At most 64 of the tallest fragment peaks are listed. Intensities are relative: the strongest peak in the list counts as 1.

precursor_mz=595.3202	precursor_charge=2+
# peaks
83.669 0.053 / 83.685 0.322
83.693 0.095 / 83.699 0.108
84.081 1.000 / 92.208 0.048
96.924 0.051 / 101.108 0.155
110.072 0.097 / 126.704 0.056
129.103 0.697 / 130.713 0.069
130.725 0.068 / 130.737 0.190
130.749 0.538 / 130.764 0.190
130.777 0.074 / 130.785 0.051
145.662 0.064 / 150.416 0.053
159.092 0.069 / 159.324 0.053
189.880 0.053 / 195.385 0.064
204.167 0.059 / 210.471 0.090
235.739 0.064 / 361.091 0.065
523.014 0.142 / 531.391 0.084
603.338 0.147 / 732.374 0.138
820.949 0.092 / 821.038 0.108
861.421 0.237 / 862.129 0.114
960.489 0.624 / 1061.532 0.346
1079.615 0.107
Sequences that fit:
1) KTVEEKRNW - 99%
Mods: none
Precursor error: +0.6 ppm
Intensity explained: 41%
Cleavages seen: 5 of 8
Protein match: Pleckstrin homology domain-containing family G member 3 (PLEKHG3, A1L390)
Protein positions: 377-385
Measured neutral mass: 1188.626 Da
Residues the ladder does not order: K6-W9
Assignments:
- imm(K-NH3), 84.081
- a1, 101.108
- imm(W), 159.092
- y4, 603.338
- y5, 732.374
- y6, 861.421
- y7, 960.489
- y8, 1061.532

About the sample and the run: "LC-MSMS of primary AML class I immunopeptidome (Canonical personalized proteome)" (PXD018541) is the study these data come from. Species sampled: Homo sapiens. Sample conditions: material: leukemic blasts; clinical group: acute myeloid leukemia; extract: MHC class I peptides. No protease was added before measurement. The spectra were recorded on Q Exactive HF.